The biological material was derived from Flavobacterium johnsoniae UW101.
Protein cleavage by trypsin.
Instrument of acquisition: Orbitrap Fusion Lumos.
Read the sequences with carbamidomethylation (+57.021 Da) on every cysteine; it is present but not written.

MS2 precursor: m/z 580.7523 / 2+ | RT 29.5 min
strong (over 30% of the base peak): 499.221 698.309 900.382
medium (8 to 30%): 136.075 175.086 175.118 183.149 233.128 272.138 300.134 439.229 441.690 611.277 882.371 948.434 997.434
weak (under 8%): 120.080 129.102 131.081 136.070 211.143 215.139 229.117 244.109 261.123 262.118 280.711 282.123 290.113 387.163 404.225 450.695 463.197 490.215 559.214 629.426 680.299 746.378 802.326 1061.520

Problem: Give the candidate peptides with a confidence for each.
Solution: YPW(ox)SGDYTR
Certainty: strong
Lower-ranked matches: n/a

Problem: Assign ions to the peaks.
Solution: 698.309: y6; 900.382: y7; 499.221: y8++; 136.075: imm. Y; 611.277: y5; 441.690: y7-H2O++; 439.229: y3; 272.138: internal-PW(ox)-CO; 300.134: internal-PW(ox); 233.128: a2; 882.371: y7-H2O; 997.434: y8; 175.118: y1; 490.215: y8-H2O++; 450.695: y7++; 261.123: b2; 559.214: internal-PW(ox)SGD; 463.197: b3; 387.163: internal-PW(ox)S; 680.299: y6-H2O; 290.113: internal-W(ox)S; 262.118: internal-W(ox)S-CO

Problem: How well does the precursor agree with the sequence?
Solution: Since the calculated m/z is 580.7540, the error works out to -2.9 ppm.

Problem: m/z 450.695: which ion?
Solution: m/z 450.695, ion y7++, the last 7 residues (WSGDYTR), charge 2+.

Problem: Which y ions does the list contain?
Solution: y1, y3, y5, y6, y7 and y8.

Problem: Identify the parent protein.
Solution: GldJ (gldJ, A5FJM9), residues 296 to 304.